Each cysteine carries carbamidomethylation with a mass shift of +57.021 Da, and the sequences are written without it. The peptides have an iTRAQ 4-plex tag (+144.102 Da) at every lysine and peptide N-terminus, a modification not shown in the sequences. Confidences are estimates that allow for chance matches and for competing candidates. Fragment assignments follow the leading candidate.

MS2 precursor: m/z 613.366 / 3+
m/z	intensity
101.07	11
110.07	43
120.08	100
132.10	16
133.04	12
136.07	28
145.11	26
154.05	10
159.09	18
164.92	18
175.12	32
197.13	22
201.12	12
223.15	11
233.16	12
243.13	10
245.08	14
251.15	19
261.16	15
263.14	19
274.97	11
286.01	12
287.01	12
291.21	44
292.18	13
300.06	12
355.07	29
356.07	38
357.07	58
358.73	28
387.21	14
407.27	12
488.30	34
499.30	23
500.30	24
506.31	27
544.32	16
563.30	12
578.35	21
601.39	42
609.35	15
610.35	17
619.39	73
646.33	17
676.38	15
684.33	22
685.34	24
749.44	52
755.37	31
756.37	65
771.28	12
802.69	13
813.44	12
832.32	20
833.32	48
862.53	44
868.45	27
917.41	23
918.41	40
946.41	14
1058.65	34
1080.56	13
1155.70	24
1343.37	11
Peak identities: 175.12 -> y1 +R, 563.30 -> y4 +QLM[Oxidation], 676.38 -> y5 +L, 813.44 -> y6 +H, 610.35 -> y10(2+), 292.18 -> b1 +F, 506.31 -> b3 +LT, 619.39 -> b4 +L, 499.30 -> y4-CH4SO, 749.44 -> y6-CH4SO, 862.53 -> y7-CH4SO, 1058.65 -> y9-CH4SO, 1155.70 -> y10-CH4SO, 578.35 -> y10-CH4SO(2+), 488.30 -> b3-H2O, 601.39 -> b4-H2O, 407.27 -> LPPV internal, 544.32 -> PPVLH internal, 101.07 -> imm(Q), 110.07 -> imm(H), 120.08 -> imm(F), 145.11 -> cleaved tag
Peptide candidates:
- FLTLPPVLHLQLM[Oxidation]R, very high
Backbone bonds with an ion: 7 of 13
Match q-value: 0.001
Taxon: Mus musculus
Precursor neutral mass: 1837.076 Da
Order not fixed by the main ion series: L2-T3, P5-L8, Q11-M13

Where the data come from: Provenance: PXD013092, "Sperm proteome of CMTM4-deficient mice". organism=Mus musculus. Sample details: material: sperm; itraq mix: Cmtm4 knockout and wild type. The sample was digested using trypsin. Spectra were acquired on Q Exactive.